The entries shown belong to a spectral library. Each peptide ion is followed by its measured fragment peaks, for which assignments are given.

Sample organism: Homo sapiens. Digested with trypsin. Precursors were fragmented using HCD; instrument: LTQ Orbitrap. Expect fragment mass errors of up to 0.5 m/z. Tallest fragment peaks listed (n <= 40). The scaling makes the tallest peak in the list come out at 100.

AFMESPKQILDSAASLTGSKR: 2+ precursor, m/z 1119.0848
219.07 30 b2
226.16 55
261.08 18
313.15 18
330.11 19
348.09 25
354.20 33
389.21 20
441.18 17
447.32 19 y4
473.22 17
548.29 26 y5
580.33 20
748.44 19 y7
819.46 28 y8
836.49 23 y16^2
836.94 29
837.46 19
880.45 30 y17^2
919.45 27 b8
977.51 93 y10
978.49 47 y10 M+1
1003.70 21
1032.45 20 b9
1071.03 24
1092.54 60 y11
1093.52 34 y11 M+1
1094.42 18
1110.60 33
1205.63 100 y12
1206.65 51 y12 M+1
1318.73 56 y13
1319.72 30 y13 M+1
1429.74 25 y14-NH3
1446.76 48 y14
1447.76 43 y14 M+1
1575.90 19
1671.95 59 y16
1672.99 48 y16 M+1
1674.01 23
Match confidence: very high